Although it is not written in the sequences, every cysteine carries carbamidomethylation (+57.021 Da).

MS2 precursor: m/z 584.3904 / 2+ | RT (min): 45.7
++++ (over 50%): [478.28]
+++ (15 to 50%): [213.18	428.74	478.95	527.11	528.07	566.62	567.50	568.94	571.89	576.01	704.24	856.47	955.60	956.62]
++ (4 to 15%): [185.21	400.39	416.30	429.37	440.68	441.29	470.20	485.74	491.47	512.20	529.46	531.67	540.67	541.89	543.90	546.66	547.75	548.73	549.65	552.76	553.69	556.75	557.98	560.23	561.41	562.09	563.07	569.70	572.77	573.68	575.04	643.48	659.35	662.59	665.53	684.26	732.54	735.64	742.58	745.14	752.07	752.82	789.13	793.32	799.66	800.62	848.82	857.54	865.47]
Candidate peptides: {"LVVGGVNLIKR": "99%"}
Formula: C53H98N16O13
Share of listed intensity explained: 41%
Backbone bonds with an ion: 9 of 10
Observed mass: 1166.766 Da
Residues the ladder does not order: K10-R11
Peak annotations:
  185.21 a2
  213.18 b2
  400.39 y7²⁺
  416.30 y3
  428.74 y8²⁺
  478.28 y9²⁺
  528.07 y10²⁺
  529.46 y4
  643.48 y5
  742.58 y6
  799.66 y7
  856.47 y8
  857.54 y8 isotope
  865.47 b9
  955.60 y9
  956.62 y9 isotope

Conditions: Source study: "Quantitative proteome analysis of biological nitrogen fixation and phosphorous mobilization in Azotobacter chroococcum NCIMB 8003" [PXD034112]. The sample: organism: Azotobacter chroococcum; strain: NCIMB 8003; material: cells. Proteolysis was carried out with trypsin. The measurements used Orbitrap Fusion as the mass spectrometer and CID for fragmentation. The fragment scans are low resolution (about ±0.5 m/z).